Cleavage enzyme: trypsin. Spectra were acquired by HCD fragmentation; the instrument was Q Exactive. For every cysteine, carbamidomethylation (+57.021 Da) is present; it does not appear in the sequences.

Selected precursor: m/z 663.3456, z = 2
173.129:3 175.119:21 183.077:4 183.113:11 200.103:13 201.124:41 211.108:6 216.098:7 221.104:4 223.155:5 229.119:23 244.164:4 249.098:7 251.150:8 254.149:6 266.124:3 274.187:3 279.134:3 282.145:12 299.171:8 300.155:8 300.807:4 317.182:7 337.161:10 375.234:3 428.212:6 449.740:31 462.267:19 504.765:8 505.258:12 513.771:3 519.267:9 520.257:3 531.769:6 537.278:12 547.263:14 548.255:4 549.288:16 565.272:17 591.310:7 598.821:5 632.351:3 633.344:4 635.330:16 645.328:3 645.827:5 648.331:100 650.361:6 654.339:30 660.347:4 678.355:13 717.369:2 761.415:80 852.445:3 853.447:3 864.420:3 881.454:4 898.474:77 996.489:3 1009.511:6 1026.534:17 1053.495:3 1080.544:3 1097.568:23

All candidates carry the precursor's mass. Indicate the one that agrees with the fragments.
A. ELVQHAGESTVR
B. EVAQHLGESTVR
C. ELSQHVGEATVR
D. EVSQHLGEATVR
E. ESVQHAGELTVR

Answer: B
Match counts for b and y ions: 9 for A, 20 for B, 4 for C, 7 for D and 4 for E.

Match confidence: very strong, 99%
Assigned peaks: 175.119: y(1); 274.187: y(2); 375.234: y(3); 462.267: y(4); 591.310: y(5); 648.331: y(6); 761.415: y(7); 898.474: y(8); 449.740: y(8) 2+; 1026.534: y(9); 513.771: y(9) 2+; 1097.568: y(10); 549.288: y(10) 2+; 598.821: y(11) 2+; 229.119: b(2); 300.155: b(3); 428.212: b(4); 565.272: b(5); 678.355: b(6); 864.420: b(8); 881.454: y(8)-NH3; 1009.511: y(9)-NH3; 504.765: y(9)-H2O 2+; 505.258: y(9)-NH3 2+; 1080.544: y(10)-NH3; 211.108: b(2)-H2O; 282.145: b(3)-H2O; 547.263: b(5)-H2O; 660.347: b(6)-H2O; 717.369: b(7)-H2O; 201.124: a(2); 537.278: a(5); 650.361: a(6); 654.339: precursor-H2O 2+; 200.103: int. AQ; 223.155: int. HL-CO; 251.150: int. HL; 266.124: int. QH; 299.171: int. VAQ; 337.161: int. AQH